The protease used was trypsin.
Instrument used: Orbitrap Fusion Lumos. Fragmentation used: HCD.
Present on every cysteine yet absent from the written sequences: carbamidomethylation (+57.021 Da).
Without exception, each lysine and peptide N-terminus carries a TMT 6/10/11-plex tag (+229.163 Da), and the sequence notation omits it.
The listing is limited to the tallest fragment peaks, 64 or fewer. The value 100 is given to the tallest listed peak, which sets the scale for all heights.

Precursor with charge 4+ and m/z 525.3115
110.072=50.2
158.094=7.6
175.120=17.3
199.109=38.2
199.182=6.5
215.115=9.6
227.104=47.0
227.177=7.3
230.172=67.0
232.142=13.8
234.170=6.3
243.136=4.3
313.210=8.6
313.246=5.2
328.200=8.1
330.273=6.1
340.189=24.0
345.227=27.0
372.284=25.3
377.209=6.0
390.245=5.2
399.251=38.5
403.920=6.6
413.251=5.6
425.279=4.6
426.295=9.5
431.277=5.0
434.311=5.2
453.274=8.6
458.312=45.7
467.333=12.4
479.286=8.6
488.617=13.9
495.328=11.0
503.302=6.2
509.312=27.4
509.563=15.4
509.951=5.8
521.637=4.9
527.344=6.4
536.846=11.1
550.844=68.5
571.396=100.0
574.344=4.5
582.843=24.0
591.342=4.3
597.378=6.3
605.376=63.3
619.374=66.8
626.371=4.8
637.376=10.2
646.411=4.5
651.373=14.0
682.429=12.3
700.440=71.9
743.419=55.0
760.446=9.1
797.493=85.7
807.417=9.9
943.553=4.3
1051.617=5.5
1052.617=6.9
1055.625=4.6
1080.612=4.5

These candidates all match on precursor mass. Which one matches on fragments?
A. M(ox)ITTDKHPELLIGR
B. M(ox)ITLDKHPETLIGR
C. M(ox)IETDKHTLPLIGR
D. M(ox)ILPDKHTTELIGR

A (M(ox)ITTDKHPELLIGR).

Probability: 99%
Peak labels:
  571.396 y5+
  797.493 y7+
  700.440 y6+
  230.172 intact tag
  743.419 b5-CH4SO+
  110.072 Imm-H
  227.104 PE internal
  458.312 y4+
  399.251 y7++
  199.109 PE-CO internal
  509.312 prec-CH4SO++++
  345.227 y3+
  582.843 b6++
  340.189 PEL internal
  175.120 y1+
  509.563 prec-CH4SO++++ M+1
  651.373 b7++
  232.142 y2+
  467.333 KH-CO internal
  682.429 y6-H2O+
  495.328 KH internal
  807.417 b5+
  215.115 y2-NH3+
  426.295 b2-CH4SO+
  453.274 PELL internal
  328.200 y3-NH3+
  158.094 y1-NH3+
  227.177 LL internal
  199.182 LL-CO internal
  527.344 b3-CH4SO+
  503.302 y11+++
  377.209 b1+
  509.951 b9+++
  390.245 y7-H2O++
  431.277 y9+++
  646.411 y9++
  574.344 TDK internal
  591.342 b3+
  243.136 EL internal